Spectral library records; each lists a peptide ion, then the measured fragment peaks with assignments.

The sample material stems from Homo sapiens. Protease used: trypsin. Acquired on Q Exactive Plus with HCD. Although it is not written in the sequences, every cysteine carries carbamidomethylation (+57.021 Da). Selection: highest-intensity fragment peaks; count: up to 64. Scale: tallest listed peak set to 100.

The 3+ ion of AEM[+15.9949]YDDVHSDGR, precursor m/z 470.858
BEGIN PEAKS
101.071; 11.0
102.055; 58.8 = Imm-E
110.071; 83.5 = Imm-H
112.087; 10.6 = Imm-R-NH3
115.087; 10.4
116.071; 11.4
120.081; 13.0
129.102; 77.5
130.086; 24.7
136.076; 100.0 = Imm-Y
143.118; 9.7
147.113; 36.1
155.081; 31.0
158.092; 12.8 = y(1)-NH3
167.081; 19.4
173.092; 77.5 = a(2)
173.128; 37.3
175.119; 59.0 = y(1)
185.091; 9.5
189.087; 13.4
195.076; 22.0
199.108; 8.5
201.087; 33.8 = b(2)
201.123; 14.4
207.112; 19.0
213.086; 13.3
219.113; 13.0
227.101; 12.7
232.140; 90.3 = y(2)
237.135; 11.4 = int. VH
244.165; 17.9
258.144; 13.9
259.074; 11.1
272.171; 37.2
274.188; 10.6
277.127; 12.0 = y(5)-H2O++
283.111; 16.8
286.132; 41.4 = y(5)++
288.201; 8.4
335.667; 28.1 = y(6)++
338.182; 25.4
342.161; 15.8
347.167; 11.3 = y(3)
373.214; 29.5
383.163; 8.7
393.182; 10.6 = y(7)++
394.124; 16.5 = int. YDD
434.199; 72.4 = y(4)
440.240; 11.4
443.237; 14.5
450.694; 16.8 = y(8)++
515.606; 19.9
532.224; 23.5 = y(9)++
569.278; 13.3
571.257; 62.5 = y(5)
667.279; 8.8
670.329; 15.7 = y(6)
674.349; 9.5
705.290; 15.7
739.363; 13.5
750.383; 9.6
776.314; 10.1 = b(7)-CH4SO
785.355; 21.9 = y(7)
900.379; 21.5 = y(8)
END PEAKS
Confidence in the match: almost certain

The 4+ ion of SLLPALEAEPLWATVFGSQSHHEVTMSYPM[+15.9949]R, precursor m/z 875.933
BEGIN PEAKS
120.081; 13.6 = Imm-F
130.065; 11.7
141.102; 15.4 = int. PA-CO
159.091; 54.5 = Imm-W
169.097; 38.2 = int. PA
173.128; 72.2 = a(2)
175.118; 6.2 = y(1)
183.149; 7.6 = int. LP-CO
185.129; 6.0 = int. AL
201.123; 100.0 = b(2)
211.144; 8.1 = int. LP
243.134; 8.2 = int. LE
269.186; 6.6
282.181; 25.0 = int. LPA
314.170; 13.5 = int. ALE
314.207; 16.0 = b(3)
341.158; 7.9
355.211; 7.0 = y(3)-CH4SO
365.218; 5.9
397.222; 8.8 = int. PLW
411.222; 24.7 = int. PALE
419.205; 9.7 = y(3)
482.255; 16.6
504.261; 9.4
539.782; 5.3
551.297; 9.0
583.308; 5.9
611.302; 44.4 = int. PALEAE
669.293; 8.2 = y(5)
708.353; 6.0
724.392; 6.3
821.441; 36.7
837.385; 6.0 = y(7)-CH4SO
849.887; 11.8 = y(15)-CH4SO++
850.387; 14.5 = y(15)-CH4SO++ isotope
853.369; 6.7 = y(14)++
860.071; 6.9
881.885; 25.0 = y(15)++
901.384; 9.6 = y(7)
923.421; 24.3 = y(16)-CH4SO++
934.524; 7.3
955.418; 48.8 = y(16)++
972.953; 7.8 = y(17)-CH4SO++
1000.458; 5.6 = y(8)
1004.953; 13.3 = y(17)++
1007.522; 8.4
1023.475; 9.3 = y(18)-CH4SO++
1023.982; 14.1 = y(18)-CH4SO++ isotope
1055.479; 21.9 = y(18)++
1058.997; 11.1 = y(19)-CH4SO++
1078.553; 5.2
1081.990; 5.6 = y(19)-H2O++
1090.992; 17.9 = y(19)++
1129.501; 8.8 = y(9)
1152.030; 5.8 = y(20)-CH4SO++
1161.597; 7.7
1184.032; 9.7 = y(20)++
1184.537; 16.1 = y(20)++ isotope
1202.559; 6.7 = y(10)-CH4SO
1257.112; 20.6
1266.561; 9.2 = y(10)
1289.113; 20.9 = y(22)++
1354.631; 5.9
1389.650; 7.9
END PEAKS
Confidence in the match: almost certain